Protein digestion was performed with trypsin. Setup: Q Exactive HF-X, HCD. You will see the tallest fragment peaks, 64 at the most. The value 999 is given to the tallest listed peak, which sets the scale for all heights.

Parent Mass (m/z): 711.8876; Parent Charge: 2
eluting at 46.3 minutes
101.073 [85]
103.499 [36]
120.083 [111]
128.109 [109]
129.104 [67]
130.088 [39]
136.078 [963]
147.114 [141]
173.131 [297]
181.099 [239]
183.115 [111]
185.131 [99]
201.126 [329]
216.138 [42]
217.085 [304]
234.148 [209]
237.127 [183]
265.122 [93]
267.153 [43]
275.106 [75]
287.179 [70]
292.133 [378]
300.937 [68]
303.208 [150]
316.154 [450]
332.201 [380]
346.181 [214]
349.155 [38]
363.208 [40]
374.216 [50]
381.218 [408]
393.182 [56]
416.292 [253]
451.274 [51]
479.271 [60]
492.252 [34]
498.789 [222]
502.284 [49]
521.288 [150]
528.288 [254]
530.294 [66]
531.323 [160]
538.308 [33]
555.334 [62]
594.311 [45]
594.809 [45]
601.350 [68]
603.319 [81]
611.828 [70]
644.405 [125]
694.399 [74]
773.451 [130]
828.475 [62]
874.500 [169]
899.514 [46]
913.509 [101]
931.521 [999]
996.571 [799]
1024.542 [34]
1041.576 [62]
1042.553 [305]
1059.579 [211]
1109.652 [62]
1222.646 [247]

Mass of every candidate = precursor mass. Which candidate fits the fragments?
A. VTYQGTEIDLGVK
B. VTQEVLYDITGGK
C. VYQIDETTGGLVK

A
b and y ions that find a matching peak: 14 for A, 4 for B and 2 for C.

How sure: secure
What each peak is:
imm Q: 101.073
y1-H2O+: 129.104
y1-NH3+: 130.088
imm Y: 136.078
y1+: 147.114
a2+: 173.131
b2-H2O+: 183.115
b2+: 201.126
int. TY-CO: 237.127
int. TY: 265.122
int. YQ: 292.133
y3+: 303.208
b3-H2O+: 346.181
int. YQG: 349.155
int. TYQ: 393.182
y4+: 416.292
b4+: 492.252
y10-H2O++: 521.288
y10++: 530.294
y5+: 531.323
y11-NH3++: 603.319
y11++: 611.828
y6+: 644.405
y7+: 773.451
y8+: 874.500
y9-H2O+: 913.509
y9+: 931.521
y10-H2O+: 1041.576
y10-NH3+: 1042.553
y10+: 1059.579
y11+: 1222.646